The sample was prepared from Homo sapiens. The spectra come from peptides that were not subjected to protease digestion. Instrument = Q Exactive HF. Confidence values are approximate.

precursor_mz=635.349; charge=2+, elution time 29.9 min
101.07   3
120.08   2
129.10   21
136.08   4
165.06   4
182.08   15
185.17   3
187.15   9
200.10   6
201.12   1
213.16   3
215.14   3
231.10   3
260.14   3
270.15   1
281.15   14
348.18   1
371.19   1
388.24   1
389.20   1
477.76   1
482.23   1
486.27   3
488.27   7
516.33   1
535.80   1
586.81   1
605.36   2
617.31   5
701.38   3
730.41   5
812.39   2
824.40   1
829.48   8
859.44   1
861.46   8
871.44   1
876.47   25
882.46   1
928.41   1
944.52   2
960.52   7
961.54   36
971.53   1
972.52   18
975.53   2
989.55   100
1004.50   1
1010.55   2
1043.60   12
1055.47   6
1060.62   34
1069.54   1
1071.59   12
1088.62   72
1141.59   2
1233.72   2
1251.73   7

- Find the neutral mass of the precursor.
  Applying (m/z − 1.00728) × 2 yields 1268.683 Da.

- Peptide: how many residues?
  The peptide is 11 residues long.

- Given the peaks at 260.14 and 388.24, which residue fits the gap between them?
  The gap is 128.10, which matches lysine (K), residue mass 128.09.

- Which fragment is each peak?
  y1: 182.08
y2: 281.15
y8: 882.46
y9: 1010.55
y10: 1141.59
b2: 260.14
b3: 388.24
b4: 516.33
b8: 876.47
b9: 989.55
b10: 1088.62
b8-NH3: 859.44
b9-H2O: 971.53
b9-NH3: 972.52
b9-H2O 2+: 486.27
b10-NH3: 1071.59
b10-H2O 2+: 535.80
a10: 1060.62
int IV-CO: 185.17
int IV: 213.16
Y immonium: 136.08

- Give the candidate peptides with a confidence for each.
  {"KMKKSSGEIVY": "confident, 99%"}

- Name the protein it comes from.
  Large ribosomal subunit protein eL20 (RPL18A, Q02543), residues 53 to 63.

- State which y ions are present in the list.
  y1, y2, y8, y9 and y10.